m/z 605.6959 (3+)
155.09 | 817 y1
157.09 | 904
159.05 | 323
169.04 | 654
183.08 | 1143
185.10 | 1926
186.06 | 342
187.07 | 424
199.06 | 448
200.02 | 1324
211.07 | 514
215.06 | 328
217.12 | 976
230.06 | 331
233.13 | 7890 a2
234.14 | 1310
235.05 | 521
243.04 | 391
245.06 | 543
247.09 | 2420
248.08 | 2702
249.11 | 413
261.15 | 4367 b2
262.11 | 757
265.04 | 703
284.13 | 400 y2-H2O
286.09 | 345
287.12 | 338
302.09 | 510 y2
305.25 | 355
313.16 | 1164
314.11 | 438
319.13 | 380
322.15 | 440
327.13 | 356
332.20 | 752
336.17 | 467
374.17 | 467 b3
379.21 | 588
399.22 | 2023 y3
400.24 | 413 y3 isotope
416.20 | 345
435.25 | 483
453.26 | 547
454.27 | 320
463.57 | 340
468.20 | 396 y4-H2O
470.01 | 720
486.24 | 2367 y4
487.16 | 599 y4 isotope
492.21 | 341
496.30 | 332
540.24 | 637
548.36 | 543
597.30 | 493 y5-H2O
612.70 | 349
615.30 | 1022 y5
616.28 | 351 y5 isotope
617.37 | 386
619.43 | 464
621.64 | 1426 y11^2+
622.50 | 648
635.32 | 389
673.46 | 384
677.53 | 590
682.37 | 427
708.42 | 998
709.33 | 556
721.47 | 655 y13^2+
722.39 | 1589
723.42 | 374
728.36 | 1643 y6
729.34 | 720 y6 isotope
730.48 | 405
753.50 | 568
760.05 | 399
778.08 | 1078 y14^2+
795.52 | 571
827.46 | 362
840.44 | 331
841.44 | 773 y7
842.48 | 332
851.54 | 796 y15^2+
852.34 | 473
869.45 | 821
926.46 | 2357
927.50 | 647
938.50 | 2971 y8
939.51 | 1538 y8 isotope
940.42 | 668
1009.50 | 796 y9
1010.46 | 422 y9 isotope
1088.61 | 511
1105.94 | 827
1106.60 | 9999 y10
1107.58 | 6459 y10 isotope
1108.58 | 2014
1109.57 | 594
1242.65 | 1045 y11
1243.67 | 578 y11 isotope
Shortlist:
1) IFLAQK[Label:13C(6)15N(2)]PAPLLESPFK[Label:13C(6)15N(2)] 0.99
Modifications: a heavy SILAC label on K6 and a heavy SILAC label on K16
Elemental formula: C76[13C]12H139N15[15N]4O21
Calculated mass: 1814.0677 Da
Matched intensity: 52%
Bond coverage: 14 of 15
Protein match: AP-3 complex subunit beta-1 (AP3B1, O00203)
Protein positions: 597-612
Taxon: Homo sapiens

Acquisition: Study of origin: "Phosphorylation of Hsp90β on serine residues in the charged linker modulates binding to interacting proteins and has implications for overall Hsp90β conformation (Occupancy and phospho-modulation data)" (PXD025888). Source species: Homo sapiens. Analysis was carried out on Orbitrap Fusion. MS2 resolution: low (0.5 m/z tolerance).